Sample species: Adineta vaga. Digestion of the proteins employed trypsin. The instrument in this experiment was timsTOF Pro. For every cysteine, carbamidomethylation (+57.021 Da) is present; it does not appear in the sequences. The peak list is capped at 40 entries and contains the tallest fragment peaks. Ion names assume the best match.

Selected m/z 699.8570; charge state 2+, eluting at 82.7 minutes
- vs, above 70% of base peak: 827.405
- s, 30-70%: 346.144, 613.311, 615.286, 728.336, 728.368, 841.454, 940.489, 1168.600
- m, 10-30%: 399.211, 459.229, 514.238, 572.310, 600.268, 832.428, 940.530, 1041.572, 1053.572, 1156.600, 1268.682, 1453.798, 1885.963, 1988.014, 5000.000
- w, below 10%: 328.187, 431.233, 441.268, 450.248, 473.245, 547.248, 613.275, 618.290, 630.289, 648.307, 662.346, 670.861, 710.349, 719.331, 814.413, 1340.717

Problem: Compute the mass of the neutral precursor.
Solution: The value is 1397.699 Da, the product of (m/z − 1.00728) and 2.

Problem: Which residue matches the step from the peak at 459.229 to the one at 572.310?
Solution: Measured gap 113.081 versus residue mass 113.084: a match to leucine or isoleucine (L/I).

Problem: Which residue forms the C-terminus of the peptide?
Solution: Arginine [R].

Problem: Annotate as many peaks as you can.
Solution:
y6	827.405
y5	728.336
y7	940.489
y9	1168.600
b3	346.144
y4	613.311
y8	1053.572
b4	459.229
b5	572.310
a4	431.233
y3	450.248
int(VDLL)	441.268
int(VDL)	328.187

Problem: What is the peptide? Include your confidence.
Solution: MVDLLVDYFQR - high

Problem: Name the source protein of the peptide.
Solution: RAVE complex protein Rav1 C-terminal domain-containing protein (EDS130_LOCUS35295, A0A815K3V5, Adineta ricciae), residues 1418 to 1428; it is shared, with other genes numbering 11.

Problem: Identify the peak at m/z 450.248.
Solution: m/z 450.248 is identified as y3, representing the last 3 residues (FQR), charge 1+.